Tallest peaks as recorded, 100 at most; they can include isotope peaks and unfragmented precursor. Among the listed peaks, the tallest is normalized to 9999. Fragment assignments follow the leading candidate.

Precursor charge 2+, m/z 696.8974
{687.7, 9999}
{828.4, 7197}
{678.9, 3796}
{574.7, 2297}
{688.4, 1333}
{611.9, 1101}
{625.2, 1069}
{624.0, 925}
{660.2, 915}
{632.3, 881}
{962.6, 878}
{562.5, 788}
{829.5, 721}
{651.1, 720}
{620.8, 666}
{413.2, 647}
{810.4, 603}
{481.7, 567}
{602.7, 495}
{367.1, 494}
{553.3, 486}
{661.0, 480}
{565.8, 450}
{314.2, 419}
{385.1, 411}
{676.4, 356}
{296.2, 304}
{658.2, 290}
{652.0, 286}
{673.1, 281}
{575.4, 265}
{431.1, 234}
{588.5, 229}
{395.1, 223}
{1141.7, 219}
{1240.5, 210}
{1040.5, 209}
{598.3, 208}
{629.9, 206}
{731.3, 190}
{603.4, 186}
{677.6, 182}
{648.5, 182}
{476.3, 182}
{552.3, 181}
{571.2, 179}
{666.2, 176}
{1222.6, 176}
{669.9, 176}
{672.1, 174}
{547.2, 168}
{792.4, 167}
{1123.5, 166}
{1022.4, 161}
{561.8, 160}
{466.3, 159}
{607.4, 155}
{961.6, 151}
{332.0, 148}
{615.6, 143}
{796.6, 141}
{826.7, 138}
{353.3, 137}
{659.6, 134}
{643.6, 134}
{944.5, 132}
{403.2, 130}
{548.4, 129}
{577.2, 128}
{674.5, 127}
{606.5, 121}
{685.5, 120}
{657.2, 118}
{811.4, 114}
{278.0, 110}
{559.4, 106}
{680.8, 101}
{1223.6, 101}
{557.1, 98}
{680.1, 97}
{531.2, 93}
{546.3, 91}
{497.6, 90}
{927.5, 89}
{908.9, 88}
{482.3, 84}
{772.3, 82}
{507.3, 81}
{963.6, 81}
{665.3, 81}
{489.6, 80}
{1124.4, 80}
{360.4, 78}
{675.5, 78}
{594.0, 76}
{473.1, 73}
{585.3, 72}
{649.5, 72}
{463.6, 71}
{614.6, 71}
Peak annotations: 828.4: y8, 962.6: y9, 574.7: y11++, 632.3: y12++, 431.1: b4, 1040.5: b10, 1141.7: b11, 1240.5: b12, 810.4: y8-H2O, 314.2: b3-H2O, 413.2: b4-H2O, 611.9: b12-H2O++, 687.7: p-H2O++, 811.4: y8-H2O 13C, 829.5: y8 13C, 963.6: y9 13C
Candidates, best first:
1) EDSVK[Label:13C(6)]PGAHLTVK[Label:13C(6)] | 0.99
Elemental formula: C48[13C]12H101N17O20
Mass error: -0.6 ppm
Explained intensity: 52%
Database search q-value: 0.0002
Observed mass: 1391.780 Da
Stretches of unproven order: S3-V4, P6-L10

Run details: Biological source: Mus musculus. Experimental condition: strain: TtT/GF; material: cultured cells; silac mix: vehicle (light) and SB431542 TGFβ receptor I inhibitor (heavy); fraction: fraction 16. The protease used was trypsin. MS used: LTQ Orbitrap. MS2 resolution: low (0.5 m/z tolerance).